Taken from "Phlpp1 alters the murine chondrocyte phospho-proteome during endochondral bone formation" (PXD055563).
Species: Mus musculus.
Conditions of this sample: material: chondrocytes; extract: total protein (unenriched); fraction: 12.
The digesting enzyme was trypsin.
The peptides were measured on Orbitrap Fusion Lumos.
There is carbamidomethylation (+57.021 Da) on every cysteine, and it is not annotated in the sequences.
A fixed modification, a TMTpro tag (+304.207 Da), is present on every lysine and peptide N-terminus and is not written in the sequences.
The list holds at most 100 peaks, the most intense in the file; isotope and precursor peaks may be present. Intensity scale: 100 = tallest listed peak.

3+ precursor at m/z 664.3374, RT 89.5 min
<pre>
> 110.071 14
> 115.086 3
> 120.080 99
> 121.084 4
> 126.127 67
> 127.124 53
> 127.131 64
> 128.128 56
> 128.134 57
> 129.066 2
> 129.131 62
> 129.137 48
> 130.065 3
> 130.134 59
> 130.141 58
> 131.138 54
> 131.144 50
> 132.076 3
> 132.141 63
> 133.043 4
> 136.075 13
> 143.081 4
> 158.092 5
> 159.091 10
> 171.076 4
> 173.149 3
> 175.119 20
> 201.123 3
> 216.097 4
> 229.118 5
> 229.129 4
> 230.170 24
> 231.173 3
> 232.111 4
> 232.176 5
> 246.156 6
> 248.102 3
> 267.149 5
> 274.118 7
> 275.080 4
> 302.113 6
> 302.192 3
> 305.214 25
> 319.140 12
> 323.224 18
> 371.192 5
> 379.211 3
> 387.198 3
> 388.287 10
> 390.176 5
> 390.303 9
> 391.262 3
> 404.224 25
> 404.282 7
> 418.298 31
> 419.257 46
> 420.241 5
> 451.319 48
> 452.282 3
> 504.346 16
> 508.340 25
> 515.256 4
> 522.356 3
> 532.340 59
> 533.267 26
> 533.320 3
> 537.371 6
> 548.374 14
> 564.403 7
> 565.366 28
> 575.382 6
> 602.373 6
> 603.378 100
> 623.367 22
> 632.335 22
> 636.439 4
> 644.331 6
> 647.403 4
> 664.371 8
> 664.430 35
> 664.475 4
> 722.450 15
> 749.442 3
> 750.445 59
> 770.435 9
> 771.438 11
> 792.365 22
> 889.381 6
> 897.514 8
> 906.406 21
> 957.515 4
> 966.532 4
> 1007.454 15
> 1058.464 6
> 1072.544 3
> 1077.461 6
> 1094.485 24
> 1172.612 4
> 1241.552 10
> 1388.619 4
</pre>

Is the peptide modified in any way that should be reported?
No reportable modification.

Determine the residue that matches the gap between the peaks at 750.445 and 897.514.
Difference 147.069, in line with phenylalanine (F) (residue mass 147.068).

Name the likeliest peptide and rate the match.
NIAFFSTNCVEGTAR, very high, 99%

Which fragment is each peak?
imm(F) (120.080); imm(F) isotope (121.084); reporter ion (126.127); reporter ion (127.124); reporter ion (127.131); reporter ion (128.128); reporter ion (128.134); reporter ion (129.131); reporter ion (129.137); reporter ion (130.134); reporter ion (130.141); reporter ion (131.138); reporter ion (131.144); reporter ion (132.141); imm(C(cam)) (133.043); y1-NH3 (158.092); y1 (175.119); internal VE-CO (201.123); internal TN (216.097); internal VE (229.118); y2-NH3 (229.129); y2 (246.156); internal NC (275.080); intact tag (305.214); y4-NH3 (387.198); a1 (391.262); y4 (404.224); b1 (419.257); a2 (504.346); y5-H2O (515.256); b2 (532.340); y5 (533.267); a3 (575.382); b3 (603.378); y6 (632.335); a4 (722.450); b4 (750.445); y7 (792.365); y8-NH3 (889.381); b5 (897.514); y8 (906.406); b6-H2O (966.532); y9 (1007.454); y10-NH3 (1077.461); y10 (1094.485); y11 (1241.552); y12 (1388.619)

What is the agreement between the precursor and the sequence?
Theoretical m/z 664.3374; mass error 0.0 ppm.

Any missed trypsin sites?
No.

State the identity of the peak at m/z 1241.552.
The ion at m/z 1241.552 is y11, corresponding to the last 11 residues (FSTNCVEGTAR), charge 1+.

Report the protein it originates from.
Sodium/potassium-transporting ATPase subunit alpha-1 (Atp1a1, Q8VDN2), residues 241 to 255.